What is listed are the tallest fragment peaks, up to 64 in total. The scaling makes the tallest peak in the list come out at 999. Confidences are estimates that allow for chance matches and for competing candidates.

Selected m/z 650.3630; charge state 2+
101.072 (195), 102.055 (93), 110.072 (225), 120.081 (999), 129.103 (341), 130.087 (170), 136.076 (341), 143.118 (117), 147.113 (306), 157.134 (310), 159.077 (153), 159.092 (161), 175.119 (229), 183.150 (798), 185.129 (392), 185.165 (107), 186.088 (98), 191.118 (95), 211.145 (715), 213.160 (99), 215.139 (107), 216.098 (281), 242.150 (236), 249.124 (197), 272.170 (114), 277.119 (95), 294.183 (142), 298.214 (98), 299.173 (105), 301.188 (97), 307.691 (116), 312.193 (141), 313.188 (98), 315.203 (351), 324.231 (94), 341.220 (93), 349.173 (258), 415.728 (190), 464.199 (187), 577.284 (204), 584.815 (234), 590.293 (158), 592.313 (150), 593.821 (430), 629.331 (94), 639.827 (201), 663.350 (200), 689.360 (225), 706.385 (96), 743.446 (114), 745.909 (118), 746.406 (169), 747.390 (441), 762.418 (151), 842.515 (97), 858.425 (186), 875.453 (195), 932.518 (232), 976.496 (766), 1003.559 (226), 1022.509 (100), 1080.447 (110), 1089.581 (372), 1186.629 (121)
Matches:
- LPLTQGLIDSDK (confidence 50%)
- LPLTQGLLDSDK (confidence 50%)
Leucine and isoleucine cannot be told apart here.
Neutral mass: 1298.711 Da
Ions assigned for the leading candidate:
Q immonium 101.072
y1-H2O 129.103
y1-NH3 130.087
y1 147.113
a2 183.150
b2 211.145
int(PLT-H2O) 294.183
int(QGL) 299.173
int(PLT) 312.193
b3 324.231
y3 349.173
y4 464.199
y5 577.284
y11-H2O²⁺ 584.815
y11²⁺ 593.821
y7 747.390
y8-NH3 858.425
y8 875.453
y9 976.496
y10 1089.581
y11 1186.629
Probable second peptide in the scan: AIIAGLVAGGYPAK (2+), giving b2 185.129, b3 298.214, y3 315.203, y6 592.313, y7 663.350, y8 762.418, y10 932.518, y11 1003.559

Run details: Proteins were subjected to digestion with trypsin. Spectra were acquired on Q Exactive.